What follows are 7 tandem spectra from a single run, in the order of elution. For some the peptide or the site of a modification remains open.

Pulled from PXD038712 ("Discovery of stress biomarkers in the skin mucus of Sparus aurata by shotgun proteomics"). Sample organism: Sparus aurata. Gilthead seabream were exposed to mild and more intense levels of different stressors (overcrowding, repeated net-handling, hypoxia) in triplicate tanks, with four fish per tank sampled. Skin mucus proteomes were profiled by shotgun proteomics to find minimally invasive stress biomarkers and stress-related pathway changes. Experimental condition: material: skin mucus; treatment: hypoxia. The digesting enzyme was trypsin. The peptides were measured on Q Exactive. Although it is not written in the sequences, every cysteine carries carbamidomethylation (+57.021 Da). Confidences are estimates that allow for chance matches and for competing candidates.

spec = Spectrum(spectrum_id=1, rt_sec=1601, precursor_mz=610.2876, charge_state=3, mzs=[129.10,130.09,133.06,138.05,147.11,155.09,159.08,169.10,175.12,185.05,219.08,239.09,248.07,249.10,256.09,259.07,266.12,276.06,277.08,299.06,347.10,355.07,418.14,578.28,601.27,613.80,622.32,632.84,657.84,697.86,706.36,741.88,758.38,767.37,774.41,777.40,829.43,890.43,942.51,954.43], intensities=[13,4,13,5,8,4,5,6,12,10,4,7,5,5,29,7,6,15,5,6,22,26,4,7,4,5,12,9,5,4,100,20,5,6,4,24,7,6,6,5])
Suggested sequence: DCAAPAPSERPTSVSAGR
Probability: 0.90
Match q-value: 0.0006; Residues whose order the peaks leave open: D1-C2, P7-R10, P11-G17
Peaks accounted for:
int SA 159.08
int AP 169.10
y1 175.12
a2 248.07
b2 276.06
b3 347.10
b4 418.14
y12-NH3²⁺ 613.80
y12²⁺ 622.32
y13²⁺ 657.84
y14-NH3²⁺ 697.86
y14²⁺ 706.36
y15²⁺ 741.88
y8 774.41
y16²⁺ 777.40

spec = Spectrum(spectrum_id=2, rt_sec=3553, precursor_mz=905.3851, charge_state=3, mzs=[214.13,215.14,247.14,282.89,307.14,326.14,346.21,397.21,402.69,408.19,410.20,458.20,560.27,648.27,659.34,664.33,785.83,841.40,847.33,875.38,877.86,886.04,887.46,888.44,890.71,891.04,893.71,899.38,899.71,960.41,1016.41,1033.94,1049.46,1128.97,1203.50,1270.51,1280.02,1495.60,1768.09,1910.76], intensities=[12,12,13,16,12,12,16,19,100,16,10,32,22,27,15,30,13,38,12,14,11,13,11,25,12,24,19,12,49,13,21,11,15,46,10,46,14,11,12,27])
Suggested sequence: GREDCTQINSGNYWNDRPCTDR
Probability: 0.90
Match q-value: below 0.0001; Residues whose order the peaks leave open: G1-R2, E3-D4, C5-Q7, N9-Y13, W14-D16, P18-D21
Peaks accounted for:
b2 214.13
b3-NH3 326.14
y6²⁺ 402.69
b4 458.20
y5 648.27
b7 847.33
y14²⁺ 877.86
precursor-H2O³⁺ 899.38
precursor-NH3³⁺ 899.71
b8 960.41
y8-NH3 1016.41
b17²⁺ 1033.94
y18²⁺ 1128.97
b21²⁺ 1270.51
b13 1495.60
b16 1910.76

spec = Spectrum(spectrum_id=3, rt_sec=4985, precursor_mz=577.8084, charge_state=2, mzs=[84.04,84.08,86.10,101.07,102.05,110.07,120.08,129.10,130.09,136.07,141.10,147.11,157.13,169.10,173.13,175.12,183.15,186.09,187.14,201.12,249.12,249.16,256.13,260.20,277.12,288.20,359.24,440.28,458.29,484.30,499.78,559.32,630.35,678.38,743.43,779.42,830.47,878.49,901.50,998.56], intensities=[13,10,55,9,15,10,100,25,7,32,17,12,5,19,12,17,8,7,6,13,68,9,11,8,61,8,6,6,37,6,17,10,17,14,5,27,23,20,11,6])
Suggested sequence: FEVTGYPTLK
Probability: 0.99
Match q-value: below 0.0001; Residues whose order the peaks leave open: F1-E2, G5-Y6, P7-T8
Peaks accounted for:
immonium E-H2O 84.04
immonium K-NH3 84.08
immonium L/I 86.10
immonium E 102.05
immonium F 120.08
y1-H2O 129.10
y1-NH3 130.09
immonium Y 136.07
y1 147.11
int VT-CO 173.13
int VT 201.12
a2 249.12
y2 260.20
b2 277.12
y4-H2O 440.28
y4 458.29
y6 678.38
y7 779.42
y8 878.49

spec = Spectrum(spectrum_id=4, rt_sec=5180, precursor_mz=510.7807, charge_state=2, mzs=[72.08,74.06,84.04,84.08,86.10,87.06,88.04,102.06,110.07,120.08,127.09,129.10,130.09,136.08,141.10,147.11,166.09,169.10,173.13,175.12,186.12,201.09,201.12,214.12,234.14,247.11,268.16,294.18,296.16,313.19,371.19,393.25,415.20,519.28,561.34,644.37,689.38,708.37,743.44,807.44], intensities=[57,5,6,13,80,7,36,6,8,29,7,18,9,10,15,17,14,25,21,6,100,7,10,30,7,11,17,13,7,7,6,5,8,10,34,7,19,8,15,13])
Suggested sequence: NVVM(ox)PAVFK
Probability: 0.99
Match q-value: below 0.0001; Residues whose order the peaks leave open: N1-V2, P5-A6
Peaks accounted for:
immonium V 72.08
immonium K-NH3 84.08
a1 87.06
immonium F 120.08
y1-H2O 129.10
y1-NH3 130.09
int PA-CO 141.10
y1 147.11
int PA 169.10
a2 186.12
b2 214.12
int VM(ox) 247.11
int PAV 268.16
y2 294.18
b3-NH3 296.16
b3 313.19
y3 393.25
int VM(ox)PA 415.20
y5 561.34
y6-CH4SO 644.37
y6 708.37
y7-CH4SO 743.44
y7 807.44

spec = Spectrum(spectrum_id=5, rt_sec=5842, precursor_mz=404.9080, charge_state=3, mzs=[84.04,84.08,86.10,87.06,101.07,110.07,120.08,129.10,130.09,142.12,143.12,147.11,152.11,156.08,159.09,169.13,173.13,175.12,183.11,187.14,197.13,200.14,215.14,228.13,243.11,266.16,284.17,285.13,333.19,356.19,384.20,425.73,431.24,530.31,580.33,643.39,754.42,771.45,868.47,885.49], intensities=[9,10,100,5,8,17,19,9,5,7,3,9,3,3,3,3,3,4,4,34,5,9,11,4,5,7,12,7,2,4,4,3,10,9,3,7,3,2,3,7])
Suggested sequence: LTLNQLVFHK
Probability: 0.99
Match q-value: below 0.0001; Residues whose order the peaks leave open: L1-T2
Peaks accounted for:
immonium Q-NH3 84.04
immonium K-NH3 84.08
immonium L/I 86.10
immonium N 87.06
immonium Q 101.07
immonium H 110.07
immonium F 120.08
y1-H2O 129.10
y1-NH3 130.09
y1 147.11
a2 187.14
b2-H2O 197.13
int LN-CO 200.14
b2 215.14
int LN 228.13
int NQ 243.11
y2-H2O 266.16
y2 284.17
int FH 285.13
int LNQ 356.19
int VFH 384.20
y3 431.24
y4 530.31
y5 643.39
y6-NH3 754.42
y6 771.45
y7-NH3 868.47
y7 885.49

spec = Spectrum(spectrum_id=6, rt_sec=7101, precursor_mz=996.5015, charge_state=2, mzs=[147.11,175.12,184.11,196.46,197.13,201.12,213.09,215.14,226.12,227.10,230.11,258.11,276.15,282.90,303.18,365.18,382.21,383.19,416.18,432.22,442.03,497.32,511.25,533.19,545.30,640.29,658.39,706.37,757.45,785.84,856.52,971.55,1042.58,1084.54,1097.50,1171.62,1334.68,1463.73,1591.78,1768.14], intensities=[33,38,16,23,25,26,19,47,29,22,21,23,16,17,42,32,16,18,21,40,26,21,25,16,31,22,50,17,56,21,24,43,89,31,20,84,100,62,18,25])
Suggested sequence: EIGTQEYEADVVILEQR
Probability: 0.99
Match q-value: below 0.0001; Residues whose order the peaks leave open: E1-T4
Peaks accounted for:
y1 175.12
a2 215.14
int TQ 230.11
int QE 258.11
y2 303.18
b4-H2O 383.19
int GTQE 416.18
y3 432.22
b5-H2O 511.25
y4 545.30
b6-H2O 640.29
y5 658.39
y6 757.45
y7 856.52
y8 971.55
y9 1042.58
y10 1171.62
y11 1334.68
y12 1463.73
y13 1591.78

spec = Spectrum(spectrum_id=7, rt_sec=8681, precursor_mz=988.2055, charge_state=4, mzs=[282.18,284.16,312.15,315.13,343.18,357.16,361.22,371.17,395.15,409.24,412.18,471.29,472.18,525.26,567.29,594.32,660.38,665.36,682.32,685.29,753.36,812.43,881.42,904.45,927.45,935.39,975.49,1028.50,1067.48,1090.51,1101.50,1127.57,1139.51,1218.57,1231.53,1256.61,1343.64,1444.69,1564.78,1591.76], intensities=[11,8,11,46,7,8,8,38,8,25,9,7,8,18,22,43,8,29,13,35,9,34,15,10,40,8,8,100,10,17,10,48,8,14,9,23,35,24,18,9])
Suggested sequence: APPAMVSGGAFEGSQDGPFGHGYGEGISAGADAEDWIVSR
Probability: 0.60
Peaks accounted for:
y3 361.22
b6 567.29
y5 660.38
y7 904.45
y8 975.49
y9 1090.51
y11 1218.57